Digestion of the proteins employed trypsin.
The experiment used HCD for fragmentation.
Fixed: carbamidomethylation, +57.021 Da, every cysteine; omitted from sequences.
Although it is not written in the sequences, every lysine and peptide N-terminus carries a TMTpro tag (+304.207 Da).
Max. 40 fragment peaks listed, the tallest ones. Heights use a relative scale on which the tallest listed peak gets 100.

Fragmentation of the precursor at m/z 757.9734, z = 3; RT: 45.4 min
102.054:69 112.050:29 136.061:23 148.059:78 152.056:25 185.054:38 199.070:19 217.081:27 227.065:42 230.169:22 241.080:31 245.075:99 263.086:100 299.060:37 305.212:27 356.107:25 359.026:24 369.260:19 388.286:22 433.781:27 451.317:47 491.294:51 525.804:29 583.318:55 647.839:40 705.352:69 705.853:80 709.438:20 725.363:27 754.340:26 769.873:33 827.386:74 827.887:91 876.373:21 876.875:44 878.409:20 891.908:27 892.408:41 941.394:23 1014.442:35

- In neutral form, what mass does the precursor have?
  A neutral mass of 2270.898 Da follows from (m/z − 1.00728) × 3.

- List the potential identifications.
  KEDS[Phospho]DEDEDEEDE
Certainty: high, 99%

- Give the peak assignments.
  102.054 [imm E], 148.059 [y1], 245.075 [y2-H2O], 263.086 [y2], 305.212 [tag ion], 369.260 [b1++], 433.781 [b2++], 491.294 [b3++], 525.804 [b4-H3PO4++], 583.318 [b5-H3PO4++], 647.839 [b6-H3PO4++], 705.352 [b7-H3PO4++], 705.853 [b7-H3PO4++ M+1], 754.340 [b7++], 769.873 [b8-H3PO4++], 827.386 [b9-H3PO4++], 827.887 [b9-H3PO4++ M+1], 876.373 [b9++], 876.875 [b9++ M+1], 891.908 [b10-H3PO4++], 892.408 [b10-H3PO4++ M+1]

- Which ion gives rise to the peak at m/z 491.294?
  The ion at m/z 491.294 is b3++, corresponding to the first 3 residues (KED), charge 2+.

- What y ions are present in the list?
  y1 and y2.